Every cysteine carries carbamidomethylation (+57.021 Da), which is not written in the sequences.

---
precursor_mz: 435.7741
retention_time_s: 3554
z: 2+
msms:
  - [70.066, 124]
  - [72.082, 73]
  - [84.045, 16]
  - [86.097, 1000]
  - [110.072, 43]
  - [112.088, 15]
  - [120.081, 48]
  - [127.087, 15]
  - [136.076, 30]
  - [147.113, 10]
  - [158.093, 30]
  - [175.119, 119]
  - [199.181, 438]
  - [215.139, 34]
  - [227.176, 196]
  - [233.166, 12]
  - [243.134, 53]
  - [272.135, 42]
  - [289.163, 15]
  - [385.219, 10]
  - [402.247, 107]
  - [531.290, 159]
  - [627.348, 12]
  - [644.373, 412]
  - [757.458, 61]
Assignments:
- 86.097: imm(L/I)
- 199.181: a2
- 644.373: y5
- 227.176: b2
- 531.290: y4
- 175.119: y1
- 402.247: y3
- 757.458: y6
- 243.134: internal LE
- 272.135: y2-NH3
- 215.139: internal LE-CO
- 158.093: y1-NH3
- 84.045: imm(E-H2O)
- 289.163: y2
- 112.088: imm(R-NH3)
- 627.348: y5-NH3
- 385.219: y3-NH3
What it could be: {"LLLEINR": 0.80, "LLIELNR": 0.20}

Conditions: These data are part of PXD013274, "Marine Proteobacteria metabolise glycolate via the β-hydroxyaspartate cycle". Source organism: Paracoccus denitrificans PD1222. Conditions of this sample: strain: PD1222; material: cells; time: mid-exponential phase; extract: SDS lysate, tryptic peptides (SP3). The digesting enzyme was trypsin. Instrument for these spectra: Q Exactive.